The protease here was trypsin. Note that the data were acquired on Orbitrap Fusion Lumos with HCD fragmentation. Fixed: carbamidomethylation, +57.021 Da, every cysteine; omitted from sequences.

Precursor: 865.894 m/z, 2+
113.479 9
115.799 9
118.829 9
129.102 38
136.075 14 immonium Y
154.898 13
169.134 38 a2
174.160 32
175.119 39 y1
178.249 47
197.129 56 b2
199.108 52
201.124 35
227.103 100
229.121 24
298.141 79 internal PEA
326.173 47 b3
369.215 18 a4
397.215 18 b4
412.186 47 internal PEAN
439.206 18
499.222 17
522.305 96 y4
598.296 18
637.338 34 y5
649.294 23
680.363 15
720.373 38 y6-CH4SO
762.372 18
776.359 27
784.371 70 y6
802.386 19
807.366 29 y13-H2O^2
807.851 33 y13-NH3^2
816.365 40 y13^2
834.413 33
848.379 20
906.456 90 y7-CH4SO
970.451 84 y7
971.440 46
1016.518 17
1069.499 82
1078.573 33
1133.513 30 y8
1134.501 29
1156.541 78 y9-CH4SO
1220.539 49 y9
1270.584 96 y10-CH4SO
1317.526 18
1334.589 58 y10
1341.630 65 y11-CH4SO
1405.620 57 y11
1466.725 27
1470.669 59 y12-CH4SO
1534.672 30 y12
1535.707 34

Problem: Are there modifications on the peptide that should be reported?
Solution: Yes, list oxidation on M9.

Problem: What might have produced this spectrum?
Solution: VPEANSYWM[+15.9949]DSFIR
Confidence: near certain